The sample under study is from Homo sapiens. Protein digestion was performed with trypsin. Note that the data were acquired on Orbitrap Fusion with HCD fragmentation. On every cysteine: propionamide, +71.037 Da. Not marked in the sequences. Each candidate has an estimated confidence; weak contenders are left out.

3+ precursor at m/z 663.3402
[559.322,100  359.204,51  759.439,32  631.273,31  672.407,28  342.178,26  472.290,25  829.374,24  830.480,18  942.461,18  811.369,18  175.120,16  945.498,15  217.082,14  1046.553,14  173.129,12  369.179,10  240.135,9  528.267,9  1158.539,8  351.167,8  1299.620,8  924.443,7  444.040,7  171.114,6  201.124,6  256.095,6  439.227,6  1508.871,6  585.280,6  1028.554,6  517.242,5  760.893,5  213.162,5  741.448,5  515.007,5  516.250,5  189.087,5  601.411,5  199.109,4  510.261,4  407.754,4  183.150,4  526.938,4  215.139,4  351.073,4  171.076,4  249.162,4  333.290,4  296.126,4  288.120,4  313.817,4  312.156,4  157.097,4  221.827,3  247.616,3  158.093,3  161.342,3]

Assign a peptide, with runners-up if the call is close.
#1 (pyro)-QKEFDPTITDASLSLPSR (99%)

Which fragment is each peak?
559.322 (y5), 359.204 (y3), 759.439 (y7), 631.273 (b5), 672.407 (y6), 342.178 (y3-NH3), 472.290 (y4), 829.374 (b7), 830.480 (y8), 942.461 (b8), 811.369 (b7-H2O), 175.120 (y1), 945.498 (y9), 217.082 (int TD), 1046.553 (y10), 173.129 (int SL-CO), 369.179 (b3), 240.135 (b2), 528.267 (int PTITD), 1158.539 (b10), 351.167 (b3-H2O), 924.443 (b8-H2O), 171.114 (int PT-CO), 201.124 (int SL), 516.250 (b4), 189.087 (int TD-CO), 199.109 (int PT), 215.139 (int TI), 288.120 (int TDA), 158.093 (y1-NH3)